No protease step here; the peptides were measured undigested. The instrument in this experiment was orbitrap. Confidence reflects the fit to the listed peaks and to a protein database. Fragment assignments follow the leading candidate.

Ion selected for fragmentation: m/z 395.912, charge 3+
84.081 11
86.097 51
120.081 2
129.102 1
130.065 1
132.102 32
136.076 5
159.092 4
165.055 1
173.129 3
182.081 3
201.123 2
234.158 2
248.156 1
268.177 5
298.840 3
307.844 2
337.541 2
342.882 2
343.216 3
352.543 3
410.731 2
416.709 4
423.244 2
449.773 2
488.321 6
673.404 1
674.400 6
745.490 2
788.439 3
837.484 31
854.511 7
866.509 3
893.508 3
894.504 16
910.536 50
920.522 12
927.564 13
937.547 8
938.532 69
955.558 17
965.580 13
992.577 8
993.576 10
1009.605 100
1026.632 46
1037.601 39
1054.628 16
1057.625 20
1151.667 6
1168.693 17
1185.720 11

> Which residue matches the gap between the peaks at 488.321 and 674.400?
They sit 186.079 apart, and that matches tryptophan (W) (residue mass 186.079).

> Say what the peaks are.
b7-NH3: 938.532
immonium L/I: 86.097
a8: 1026.632
b8-NH3: 1037.601
y1: 132.102
b6-NH3: 837.484
y8: 1057.625
b7: 955.558
b8: 1054.628
a7: 927.564
immonium K-NH3: 84.081
p: 1185.720
b7-H2O: 937.547
b6: 854.511
y4: 488.321
y5: 674.400
b2-NH3: 268.177
immonium W: 159.092
y6: 788.439
int. TV-CO: 173.129
int. TV: 201.123
b4-NH3++: 248.156

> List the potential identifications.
{"KRINWRTVL": "99%"}

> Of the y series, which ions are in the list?
y1, y4, y5, y6 and y8.

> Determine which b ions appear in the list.
b6, b7 and b8.

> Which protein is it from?
Ornithine decarboxylase antizyme 1 (OAZ1, P54368), residues 126 to 134.